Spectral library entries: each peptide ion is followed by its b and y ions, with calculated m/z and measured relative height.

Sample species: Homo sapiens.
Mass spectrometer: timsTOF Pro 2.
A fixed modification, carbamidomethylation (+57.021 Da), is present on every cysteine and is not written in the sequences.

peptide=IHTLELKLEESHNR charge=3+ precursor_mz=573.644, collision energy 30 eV
(251.150,27) b2,
(352.198,92) b3,
(418.255,92) b7^2+,
(426.221,15) y3,
(442.715,15) y7^2+,
(465.282,64) b4,
(513.253,46) y4,
(563.304,32) y9^2+,
(594.325,32) b5,
(642.295,48) y5,
(684.367,57) y11^2+,
(707.409,49) b6,
(734.891,98) y12^2+,
(771.338,30) y6,
(803.421,63) y13^2+,
(884.422,100) y7,
(1012.517,50) y8,
(1125.601,14) y9,
(1206.673,18) b10,
(1254.644,46) y10

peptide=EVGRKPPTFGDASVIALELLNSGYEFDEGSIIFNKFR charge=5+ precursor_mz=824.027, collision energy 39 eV
(322.187,70) y2,
(442.241,14) b4,
(450.282,10) y3,
(564.325,22) y4,
(570.336,22) b5,
(592.807,34) b11^2+,
(605.833,100) y10^2+,
(628.325,56) b12^2+,
(663.346,48) y11^2+,
(667.389,11) b6,
(671.841,40) b13^2+,
(711.394,35) y5,
(721.375,69) b14^2+,
(764.441,10) b7,
(777.917,45) b15^2+,
(801.402,25) y13^2+,
(813.436,26) b16^2+,
(824.478,51) y6,
(869.978,66) b17^2+,
(882.933,42) y14^2+,
(911.444,35) y15^2+,
(934.499,11) b18^2+,
(937.562,21) y7,
(954.960,47) y16^2+,
(991.041,26) b19^2+,
(1011.981,12) y17^2+,
(1024.594,53) y8,
(1068.523,10) y18^2+,
(1081.615,21) y9,
(1125.066,14) y19^2+,
(1189.587,32) y20^2+,
(1210.658,30) y10,
(1325.685,25) y11,
(1472.753,22) y12,
(1554.828,31) b15,
(1601.796,26) y13

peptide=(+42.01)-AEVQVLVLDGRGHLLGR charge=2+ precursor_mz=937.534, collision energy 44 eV
(342.166,26) b3,
(470.225,36) b4,
(569.293,100) b5,
(652.389,85) y6,
(682.377,33) b6,
(865.511,27) y8,
(894.529,13) b8,
(980.538,25) y9,
(1093.623,36) y10,
(1192.691,42) y11

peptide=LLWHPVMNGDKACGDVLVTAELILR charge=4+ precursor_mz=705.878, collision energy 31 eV
(288.203,69) y2,
(401.287,49) y3,
(408.253,100) y7^2+,
(457.787,63) y8^2+,
(514.371,43) y4,
(550.314,44) b4,
(643.414,86) y5,
(647.366,36) b5,
(681.853,13) b12^2+,
(714.451,54) y6,
(746.435,15) b6,
(815.499,99) y7,
(847.893,29) b15^2+,
(897.427,92) b16^2+,
(914.567,26) y8,
(953.969,11) b17^2+,
(1003.503,41) b18^2+,
(1027.651,75) y9,
(1054.027,14) b19^2+,
(1210.609,24) b22^2+

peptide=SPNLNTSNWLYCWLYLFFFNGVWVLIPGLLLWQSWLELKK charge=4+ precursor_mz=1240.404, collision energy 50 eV
(412.219,20) b4,
(517.334,9) y4,
(816.498,10) y6,
(828.385,38) b8,
(912.543,30) y15^2+,
(1018.619,29) y17^2+,
(1031.588,10) y8,
(1111.659,100) y18^2+,
(1127.548,9) b10,
(1161.193,9) y19^2+,
(1189.704,36) y20^2+,
(1217.668,20) y9,
(1246.725,9) y21^2+,
(1320.259,11) y22^2+,
(1393.793,25) y23^2+,
(1467.328,32) y24^2+,
(1523.870,9) y25^2+,
(1636.721,47) b13

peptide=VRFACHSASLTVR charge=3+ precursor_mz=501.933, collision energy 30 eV
(274.187,40) y2,
(375.235,37) y3,
(386.190,42) b6^2+,
(403.245,19) b3,
(429.706,72) b7^2+,
(474.282,12) b4,
(488.319,14) y4,
(575.351,70) y5,
(624.811,47) y11^2+,
(634.313,100) b5,
(646.388,69) y6,
(733.420,33) y7,
(771.372,80) b6,
(858.404,14) b7,
(870.479,73) y8,
(1016.473,52) b9

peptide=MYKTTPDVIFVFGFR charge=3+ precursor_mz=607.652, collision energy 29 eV
(379.209,20) y3,
(423.206,17) b3,
(468.728,34) b8^2+,
(524.254,16) b4,
(526.277,57) y4,
(550.300,19) y9^2+,
(598.805,49) b10^2+,
(625.301,16) b5,
(625.346,100) y5,
(648.339,17) b11^2+,
(763.922,16) y13^2+,
(772.414,62) y6,
(837.381,9) b7,
(845.454,8) y14^2+,
(885.498,21) y7,
(936.450,33) b8,
(1049.534,41) b9,
(1196.602,24) b10,
(1196.646,8) y10

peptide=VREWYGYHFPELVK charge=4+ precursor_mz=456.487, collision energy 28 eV
(256.177,45) b2,
(359.265,73) y3,
(385.219,100) b3,
(488.308,51) y4,
(571.299,41) b4,
(585.361,28) y5,
(732.429,28) y6,
(784.383,49) y12^2+,
(791.383,42) b6,
(954.447,30) b7,
(1091.506,32) b8

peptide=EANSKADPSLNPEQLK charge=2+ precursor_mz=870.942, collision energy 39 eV
(402.162,96) b4,
(530.257,50) b5,
(601.294,20) b6,
(614.351,44) y5,
(716.321,100) b7,
(728.394,44) y6,
(813.374,78) b8,
(900.406,76) b9,
(928.510,68) y8,
(1025.563,40) y9,
(1127.533,42) b11,
(1140.589,46) y10,
(1211.627,26) y11

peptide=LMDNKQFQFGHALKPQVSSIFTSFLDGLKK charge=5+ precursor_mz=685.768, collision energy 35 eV
(360.159,21) b3,
(445.313,81) y4,
(474.202,60) b4,
(503.245,28) b8^2+,
(560.340,60) y5,
(673.424,100) y6,
(877.424,26) b7,
(907.525,21) y8,
(1005.482,53) b8,
(1008.572,49) y9,
(1035.533,94) b18^2+,
(1135.591,47) b20^2+

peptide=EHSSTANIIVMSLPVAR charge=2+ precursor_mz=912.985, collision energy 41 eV
(246.156,83) y2,
(267.109,100) b2,
(354.141,27) b3,
(441.173,95) b4,
(442.277,36) y4,
(542.221,50) b5,
(555.361,12) y5,
(613.258,41) b6,
(642.393,44) y6,
(727.301,64) b7,
(773.434,77) y7,
(840.385,52) b8,
(872.502,36) y8,
(953.469,13) b9,
(985.586,71) y9,
(1052.537,23) b10,
(1098.670,28) y10,
(1183.578,58) b11,
(1212.713,13) y11,
(1270.610,47) b12,
(1283.750,22) y12,
(1383.694,11) b13,
(1384.798,46) y13,
(1471.830,54) y14,
(1480.746,11) b14,
(1558.862,23) y15